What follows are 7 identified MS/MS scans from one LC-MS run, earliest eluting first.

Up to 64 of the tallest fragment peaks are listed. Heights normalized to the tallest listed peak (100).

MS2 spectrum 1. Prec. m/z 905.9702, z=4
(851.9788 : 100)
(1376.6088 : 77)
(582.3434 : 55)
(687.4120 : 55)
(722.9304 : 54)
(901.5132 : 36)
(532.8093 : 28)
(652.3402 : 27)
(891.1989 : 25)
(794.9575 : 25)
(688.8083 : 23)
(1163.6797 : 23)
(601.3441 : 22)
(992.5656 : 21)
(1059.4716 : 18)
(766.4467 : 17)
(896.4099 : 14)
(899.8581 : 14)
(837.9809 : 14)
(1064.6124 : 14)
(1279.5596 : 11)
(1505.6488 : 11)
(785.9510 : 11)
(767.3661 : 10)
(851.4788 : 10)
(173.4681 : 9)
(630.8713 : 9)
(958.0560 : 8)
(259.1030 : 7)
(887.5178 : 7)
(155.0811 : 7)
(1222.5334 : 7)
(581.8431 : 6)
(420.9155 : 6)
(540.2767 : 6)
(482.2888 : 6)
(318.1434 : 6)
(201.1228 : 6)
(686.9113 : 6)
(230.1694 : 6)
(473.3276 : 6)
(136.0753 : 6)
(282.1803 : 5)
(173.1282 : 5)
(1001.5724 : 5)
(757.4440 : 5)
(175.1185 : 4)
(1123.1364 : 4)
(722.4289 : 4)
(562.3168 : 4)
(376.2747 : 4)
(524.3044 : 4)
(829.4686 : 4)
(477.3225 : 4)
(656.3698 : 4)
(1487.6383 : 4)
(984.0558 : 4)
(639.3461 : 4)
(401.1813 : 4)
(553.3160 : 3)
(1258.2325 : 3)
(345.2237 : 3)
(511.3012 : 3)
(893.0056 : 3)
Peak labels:
ion	m/z
Imm-Y	136.0753
PG internal	155.0811
LS-CO internal	173.1282
y1	175.1185
LS internal	201.1228
cleaved tag	230.1694
SGN internal	259.1030
PLA internal	282.1803
PGY internal	318.1434
y3	345.2237
b5^2	532.8093
PLASGN internal	540.2767
b6^2	582.3434
b7^2	630.8713
y6	652.3402
b8^2	687.4120
y12^2	688.8083
b9^2	722.9304
b10-H2O^2	757.4440
b10^2	766.4467
y7	767.3661
b11-H2O^2	785.9510
b11^2	794.9575
b12^2	851.9788
b13-NH3^2	893.0056
y8	896.4099
b13^2	901.5132
b14^2	958.0560
b15-H2O^2	992.5656
b15^2	1001.5724
y9	1059.4716
b5	1064.6124
b6	1163.6797
y10	1222.5334
y11	1279.5596
y12	1376.6088
y13-H2O	1487.6383
y13	1505.6488
Best hit: [TMT6plex]-K[TMT6plex]QYADVPLASGNVLSIEPGYYEDGSYGIR at M+1
Confidence in the match: 99%
Measured neutral mass: 3619.852 Da (M+1 peak) | Stretches of unproven order: K1-D5, G24-Y26, G27-I28

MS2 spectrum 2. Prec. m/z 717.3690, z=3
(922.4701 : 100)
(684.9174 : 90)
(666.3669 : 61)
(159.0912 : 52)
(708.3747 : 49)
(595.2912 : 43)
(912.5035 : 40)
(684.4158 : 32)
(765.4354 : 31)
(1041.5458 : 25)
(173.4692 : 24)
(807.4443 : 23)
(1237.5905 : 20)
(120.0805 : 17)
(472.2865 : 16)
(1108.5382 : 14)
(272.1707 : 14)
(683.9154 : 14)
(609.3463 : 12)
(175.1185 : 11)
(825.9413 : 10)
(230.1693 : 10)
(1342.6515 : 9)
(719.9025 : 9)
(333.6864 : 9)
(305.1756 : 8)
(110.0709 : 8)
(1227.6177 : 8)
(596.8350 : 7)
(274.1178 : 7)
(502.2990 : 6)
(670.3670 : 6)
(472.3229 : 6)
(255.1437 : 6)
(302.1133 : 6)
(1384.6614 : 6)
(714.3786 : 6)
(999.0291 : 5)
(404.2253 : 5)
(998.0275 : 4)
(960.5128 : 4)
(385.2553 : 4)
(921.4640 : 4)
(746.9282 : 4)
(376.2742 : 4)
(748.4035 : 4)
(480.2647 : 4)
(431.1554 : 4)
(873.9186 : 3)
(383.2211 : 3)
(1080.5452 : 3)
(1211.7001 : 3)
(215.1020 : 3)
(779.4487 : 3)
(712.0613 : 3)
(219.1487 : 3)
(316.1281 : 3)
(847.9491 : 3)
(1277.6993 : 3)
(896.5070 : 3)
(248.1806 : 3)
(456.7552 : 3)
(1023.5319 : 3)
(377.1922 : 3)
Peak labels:
ion	m/z
Imm-H	110.0709
Imm-F	120.0805
Imm-W	159.0912
y1	175.1185
VD internal	215.1020
cleaved tag	230.1693
y2-NH3	255.1437
y2	272.1707
DW-CO internal	274.1178
DW internal	302.1133
y5^2	305.1756
WE internal	316.1281
y6^2	333.6864
y7^2	383.2211
y3	385.2553
DWE internal	431.1554
y8^2	456.7552
y4	472.2865
b2	480.2647
b3	595.2912
y5	609.3463
y6	666.3669
b4	708.3747
y7-NH3	748.4035
y7	765.4354
a5	779.4487
b5	807.4443
b13-H2O^2	873.9186
y8	912.5035
b6	922.4701
y9-H2O	1023.5319
y9	1041.5458
y10	1227.6177
b8	1237.5905
y11	1342.6515
b9	1384.6614
Best hit: [TMT6plex]-SYDLVDWEFVGHSIPR at M+1
Confidence in the match: 99%
Measured neutral mass: 2149.085 Da (M+1 peak) | Stretches of unproven order: S1-Y2

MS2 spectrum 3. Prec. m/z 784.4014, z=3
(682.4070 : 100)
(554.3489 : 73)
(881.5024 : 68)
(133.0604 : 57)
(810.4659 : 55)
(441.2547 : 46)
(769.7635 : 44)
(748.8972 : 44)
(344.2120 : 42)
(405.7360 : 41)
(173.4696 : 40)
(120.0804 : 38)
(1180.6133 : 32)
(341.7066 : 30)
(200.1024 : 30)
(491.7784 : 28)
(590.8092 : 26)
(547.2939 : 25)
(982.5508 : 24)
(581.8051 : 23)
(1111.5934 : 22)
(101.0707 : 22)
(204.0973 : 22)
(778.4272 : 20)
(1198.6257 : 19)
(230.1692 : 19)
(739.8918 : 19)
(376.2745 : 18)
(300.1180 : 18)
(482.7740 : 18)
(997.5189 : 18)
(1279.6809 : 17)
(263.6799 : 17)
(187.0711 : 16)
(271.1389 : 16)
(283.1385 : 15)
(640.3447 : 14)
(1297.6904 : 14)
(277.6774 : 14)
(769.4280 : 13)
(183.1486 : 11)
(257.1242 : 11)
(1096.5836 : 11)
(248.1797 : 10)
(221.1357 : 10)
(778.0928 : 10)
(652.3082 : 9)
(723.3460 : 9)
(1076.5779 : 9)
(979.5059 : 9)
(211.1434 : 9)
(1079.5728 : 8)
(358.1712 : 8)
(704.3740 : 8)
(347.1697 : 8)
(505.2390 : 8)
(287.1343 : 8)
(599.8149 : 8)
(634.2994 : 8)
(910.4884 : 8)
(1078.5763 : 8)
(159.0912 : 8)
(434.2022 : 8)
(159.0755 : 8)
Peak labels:
ion	m/z
Imm-Q	101.0707
Imm-F	120.0804
y1	133.0604
SA internal	159.0755
PL-CO internal	183.1486
y2-NH3	187.0711
QA internal	200.1024
y2	204.0973
PL internal	211.1434
cleaved tag	230.1692
y3-H2O	257.1242
AQA internal	271.1389
SAQ internal	287.1343
b1	344.2120
QAF internal	347.1697
SAQA internal	358.1712
FSAQ internal	434.2022
b3	554.3489
b4	682.4070
b5	810.4659
b6	881.5024
b7	982.5508
b8	1111.5934
b9-H2O	1180.6133
b9	1198.6257
b10-H2O	1279.6809
b10	1297.6904
Best hit: [TMT6plex]-NPLQQATESVQAFFSAQAAN
Confidence in the match: 99%
Measured neutral mass: 2350.182 Da | Stretches of unproven order: P2-L3, Q11-A18

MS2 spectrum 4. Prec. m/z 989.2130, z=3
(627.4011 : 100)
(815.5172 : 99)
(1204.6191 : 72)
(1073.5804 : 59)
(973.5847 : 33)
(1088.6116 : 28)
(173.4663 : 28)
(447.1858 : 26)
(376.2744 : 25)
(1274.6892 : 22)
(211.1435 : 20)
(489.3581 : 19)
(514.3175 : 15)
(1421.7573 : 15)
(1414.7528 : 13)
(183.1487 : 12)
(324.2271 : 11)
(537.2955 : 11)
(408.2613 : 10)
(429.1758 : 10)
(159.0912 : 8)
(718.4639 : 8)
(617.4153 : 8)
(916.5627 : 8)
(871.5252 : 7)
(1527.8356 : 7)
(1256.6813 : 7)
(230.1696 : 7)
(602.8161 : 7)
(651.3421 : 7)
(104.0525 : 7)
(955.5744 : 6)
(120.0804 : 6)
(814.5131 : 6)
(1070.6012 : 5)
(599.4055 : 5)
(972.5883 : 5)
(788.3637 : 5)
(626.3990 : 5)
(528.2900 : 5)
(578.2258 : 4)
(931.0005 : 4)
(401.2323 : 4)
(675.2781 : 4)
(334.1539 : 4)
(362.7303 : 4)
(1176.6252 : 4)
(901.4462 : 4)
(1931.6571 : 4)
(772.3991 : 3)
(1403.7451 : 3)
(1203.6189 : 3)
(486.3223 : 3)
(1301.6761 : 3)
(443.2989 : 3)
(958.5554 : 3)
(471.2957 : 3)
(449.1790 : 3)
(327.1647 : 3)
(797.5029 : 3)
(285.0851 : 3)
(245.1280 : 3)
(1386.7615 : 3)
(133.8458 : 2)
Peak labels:
ion	m/z
Imm-M	104.0525
Imm-F	120.0804
Imm-W	159.0912
LP-CO internal	183.1487
LP internal	211.1435
cleaved tag	230.1696
PF internal	245.1280
LLP internal	324.2271
PTQ internal	327.1647
y1	376.2744
b2	401.2323
y5^2	408.2613
PFSD internal	447.1858
LLPF internal	471.2957
a3	486.3223
y2	489.3581
b3	514.3175
PFSDM internal	578.2258
y3-H2O	599.4055
y3	617.4153
b4	627.4011
PFSDMP internal	675.2781
y4	718.4639
y5-H2O	797.5029
y5	815.5172
b6	871.5252
y6	916.5627
y7-H2O	955.5744
b7	958.5554
y7	973.5847
y8-H2O	1070.6012
b8	1073.5804
y8	1088.6116
a9	1176.6252
b9	1204.6191
b10	1301.6761
a11	1386.7615
b11	1414.7528
b12	1527.8356
Best hit: [TMT6plex]-GNLLPFSDMPLLFW[Oxidation]DGTPTQLK[TMT6plex] at M+1
Confidence in the match: 85%
Measured neutral mass: 2964.617 Da (M+1 peak) | Stretches of unproven order: G1-N2, P5-F6, F13-W14

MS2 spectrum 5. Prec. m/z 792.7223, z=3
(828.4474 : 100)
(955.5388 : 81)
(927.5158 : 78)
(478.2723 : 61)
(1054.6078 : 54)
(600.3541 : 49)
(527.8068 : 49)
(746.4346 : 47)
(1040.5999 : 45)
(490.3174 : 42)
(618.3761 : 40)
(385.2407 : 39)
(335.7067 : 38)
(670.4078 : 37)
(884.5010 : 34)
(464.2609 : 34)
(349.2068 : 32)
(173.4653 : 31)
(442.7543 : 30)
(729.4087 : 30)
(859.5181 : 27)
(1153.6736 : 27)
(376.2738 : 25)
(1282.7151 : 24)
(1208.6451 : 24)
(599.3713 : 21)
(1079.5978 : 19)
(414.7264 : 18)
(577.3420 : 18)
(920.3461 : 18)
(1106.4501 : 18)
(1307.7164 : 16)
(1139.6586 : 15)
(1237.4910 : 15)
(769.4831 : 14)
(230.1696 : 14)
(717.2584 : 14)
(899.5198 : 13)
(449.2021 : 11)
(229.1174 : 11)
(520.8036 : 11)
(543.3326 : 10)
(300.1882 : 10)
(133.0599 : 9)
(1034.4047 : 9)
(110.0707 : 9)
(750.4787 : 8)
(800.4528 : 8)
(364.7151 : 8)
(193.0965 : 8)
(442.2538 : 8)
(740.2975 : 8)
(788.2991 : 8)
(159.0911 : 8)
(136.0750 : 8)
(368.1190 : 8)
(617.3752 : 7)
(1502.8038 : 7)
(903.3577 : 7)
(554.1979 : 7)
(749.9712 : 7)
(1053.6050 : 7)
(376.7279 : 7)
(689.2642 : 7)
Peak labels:
ion	m/z
Imm-H	110.0707
y1	133.0599
Imm-Y	136.0750
Imm-W	159.0911
cleaved tag	230.1696
DDH internal	368.1190
b3	543.3326
WDDH internal	554.1979
b4	600.3541
a6	800.4528
b6	828.4474
a7	899.5198
y7	920.3461
b7	927.5158
b8	1040.5999
y9	1106.4501
b9	1139.6586
y10	1237.4910
Best hit: [TMT6plex]-ALEGPMVLVMSVWDDHYAN
Confidence in the match: 99%
Measured neutral mass: 2375.145 Da | Stretches of unproven order: A1-E3, P5-M6, S11-V12, W13-A18

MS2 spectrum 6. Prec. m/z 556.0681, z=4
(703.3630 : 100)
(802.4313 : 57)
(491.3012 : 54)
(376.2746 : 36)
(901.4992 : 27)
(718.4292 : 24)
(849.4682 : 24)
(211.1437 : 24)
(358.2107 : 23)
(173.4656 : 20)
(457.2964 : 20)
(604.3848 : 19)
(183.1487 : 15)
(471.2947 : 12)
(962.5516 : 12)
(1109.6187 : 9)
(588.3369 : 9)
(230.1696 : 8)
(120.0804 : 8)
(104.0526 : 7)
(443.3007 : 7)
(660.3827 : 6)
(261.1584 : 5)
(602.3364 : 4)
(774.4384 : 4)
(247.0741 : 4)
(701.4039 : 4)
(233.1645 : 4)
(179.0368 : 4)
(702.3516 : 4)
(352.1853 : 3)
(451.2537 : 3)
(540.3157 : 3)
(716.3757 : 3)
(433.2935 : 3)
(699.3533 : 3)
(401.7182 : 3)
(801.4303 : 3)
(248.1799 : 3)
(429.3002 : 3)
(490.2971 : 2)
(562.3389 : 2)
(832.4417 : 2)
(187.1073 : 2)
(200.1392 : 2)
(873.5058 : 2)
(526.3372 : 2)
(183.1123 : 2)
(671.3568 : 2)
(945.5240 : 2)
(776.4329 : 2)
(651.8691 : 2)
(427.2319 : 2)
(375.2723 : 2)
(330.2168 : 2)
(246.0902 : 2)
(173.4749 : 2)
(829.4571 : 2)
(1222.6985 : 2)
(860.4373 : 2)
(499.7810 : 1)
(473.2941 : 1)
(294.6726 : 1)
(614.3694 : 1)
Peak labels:
ion	m/z
Imm-M	104.0526
Imm-F	120.0804
PL-CO internal	183.1487
PL internal	211.1437
cleaved tag	230.1696
LF-CO internal	233.1645
MN internal	246.0902
MD internal	247.0741
LF internal	261.1584
PLF internal	358.2107
y1	376.2746
a3	429.3002
b3	457.2964
PLFL internal	471.2947
y2-H2O	473.2941
y2	491.3012
b4	588.3369
PLFLM internal	602.3364
y3	604.3848
y9-NH3^2	651.8691
y9^2	660.3827
y4-NH3	701.4039
b5	703.3630
PLFLMN internal	716.3757
y4	718.4292
a6	774.4384
b6	802.4313
y5-NH3	832.4417
y5	849.4682
a7	873.5058
b7	901.4992
y6-NH3	945.5240
y6	962.5516
y7	1109.6187
y8	1222.6985
Best hit: [TMT6plex]-AGVMDVVPLFLMNLDK[TMT6plex] at M+1
Confidence in the match: 99%
Measured neutral mass: 2220.243 Da (M+1 peak) | Stretches of unproven order: A1-V3

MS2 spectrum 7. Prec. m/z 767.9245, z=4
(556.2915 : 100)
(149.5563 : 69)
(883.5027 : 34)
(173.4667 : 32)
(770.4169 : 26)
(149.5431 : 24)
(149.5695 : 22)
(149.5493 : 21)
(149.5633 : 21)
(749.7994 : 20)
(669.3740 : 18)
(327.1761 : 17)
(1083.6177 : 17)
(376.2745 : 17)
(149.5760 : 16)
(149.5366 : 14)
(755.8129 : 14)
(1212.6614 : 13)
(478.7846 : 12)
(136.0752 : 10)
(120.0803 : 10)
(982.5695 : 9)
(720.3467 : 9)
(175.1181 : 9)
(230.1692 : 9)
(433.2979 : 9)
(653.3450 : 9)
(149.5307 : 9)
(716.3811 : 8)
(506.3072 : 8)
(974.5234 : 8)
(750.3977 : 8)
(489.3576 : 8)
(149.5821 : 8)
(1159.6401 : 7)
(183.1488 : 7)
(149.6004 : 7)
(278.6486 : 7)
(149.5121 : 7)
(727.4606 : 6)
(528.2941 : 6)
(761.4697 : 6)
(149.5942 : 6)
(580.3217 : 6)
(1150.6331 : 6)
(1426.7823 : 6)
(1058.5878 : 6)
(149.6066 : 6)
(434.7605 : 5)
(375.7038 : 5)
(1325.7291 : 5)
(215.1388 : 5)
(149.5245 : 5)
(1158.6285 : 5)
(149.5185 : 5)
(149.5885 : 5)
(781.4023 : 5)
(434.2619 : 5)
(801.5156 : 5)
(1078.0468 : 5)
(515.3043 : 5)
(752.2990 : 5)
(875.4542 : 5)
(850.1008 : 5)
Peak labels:
ion	m/z
Imm-F	120.0803
Imm-Y	136.0752
y1	175.1181
cleaved tag	230.1692
y4	506.3072
a3	528.2941
b3	556.2915
b4	653.3450
y5	669.3740
b5	750.3977
y6	770.4169
y7	883.5027
y8	982.5695
y9	1083.6177
y21-NH3^2	1150.6331
b9	1158.6285
b9 isotope	1159.6401
y10	1212.6614
y11	1325.7291
y12	1426.7823
Best hit: [TMT6plex]-DPNPPPPLTSQGPITLETVLTYAFLR at M+2
Confidence in the match: 98%
Measured neutral mass: 3067.669 Da (M+2 peak) | Stretches of unproven order: D1-N3, P6-T9, S10-I14, A23-L25

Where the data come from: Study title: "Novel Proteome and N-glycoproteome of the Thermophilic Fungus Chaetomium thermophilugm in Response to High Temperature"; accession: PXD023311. Organism of origin: Thermochaetoides thermophila. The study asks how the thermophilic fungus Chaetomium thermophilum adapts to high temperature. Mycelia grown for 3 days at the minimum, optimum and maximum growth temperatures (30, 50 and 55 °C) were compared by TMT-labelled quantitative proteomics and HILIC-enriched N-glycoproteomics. Sample conditions: strain: CGMCC 3.17990; material: mycelium; medium: CCM medium; time: 3 days growth; temperature: 30, 50 and 55 °C mixed in one TMT set; fraction: 4. For digestion, trypsin was used. MS/MS on Q Exactive Plus, fragmentation by HCD.